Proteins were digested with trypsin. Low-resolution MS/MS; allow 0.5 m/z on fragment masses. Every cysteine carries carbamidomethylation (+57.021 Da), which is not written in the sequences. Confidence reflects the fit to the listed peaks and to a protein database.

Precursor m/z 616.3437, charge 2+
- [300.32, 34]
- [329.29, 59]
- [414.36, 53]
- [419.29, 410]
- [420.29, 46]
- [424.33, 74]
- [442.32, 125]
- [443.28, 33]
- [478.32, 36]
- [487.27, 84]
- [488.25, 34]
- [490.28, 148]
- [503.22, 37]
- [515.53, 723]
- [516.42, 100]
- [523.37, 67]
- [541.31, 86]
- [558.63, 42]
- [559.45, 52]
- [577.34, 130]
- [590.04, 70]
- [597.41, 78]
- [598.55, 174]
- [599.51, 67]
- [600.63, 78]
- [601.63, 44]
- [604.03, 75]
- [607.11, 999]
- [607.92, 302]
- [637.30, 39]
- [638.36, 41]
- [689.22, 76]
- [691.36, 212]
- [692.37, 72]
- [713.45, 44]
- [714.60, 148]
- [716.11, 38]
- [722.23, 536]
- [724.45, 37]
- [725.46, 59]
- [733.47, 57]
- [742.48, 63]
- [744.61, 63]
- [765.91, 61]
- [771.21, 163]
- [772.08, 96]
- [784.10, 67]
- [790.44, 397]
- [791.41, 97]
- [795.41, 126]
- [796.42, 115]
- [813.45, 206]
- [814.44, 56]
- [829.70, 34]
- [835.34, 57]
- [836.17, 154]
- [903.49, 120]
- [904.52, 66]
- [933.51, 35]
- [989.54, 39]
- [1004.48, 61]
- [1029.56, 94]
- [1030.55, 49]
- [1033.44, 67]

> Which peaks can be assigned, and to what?
419.29: y3 +PFR
490.28: y4 +A
577.34: y5 +S
691.36: y6 +N
790.44: y7 +V
903.49: y8 +I
329.29: b4
442.32: b5 +I
541.31: b6 +V
742.48: b8 +NS
813.45: b9 +A
424.33: b5-H2O
523.37: b6-H2O
637.30: b7-H2O
638.36: b7-NH3
724.45: b8-H2O
725.46: b8-NH3
795.41: b9-H2O
414.36: a5
1029.56: a11
607.11: p-H2O++
420.29: y3 isotope
443.28: b5 isotope
692.37: y6 isotope
791.41: y7 isotope
814.44: b9 isotope
904.52: y8 isotope

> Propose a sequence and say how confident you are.
GGTLIVNSAPFR (0.99)

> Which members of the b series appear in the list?
b4, b5, b6, b8 and b9.

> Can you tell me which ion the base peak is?
The peak at m/z 607.11 comes from p-H2O++, that is, the whole peptide after loss of water.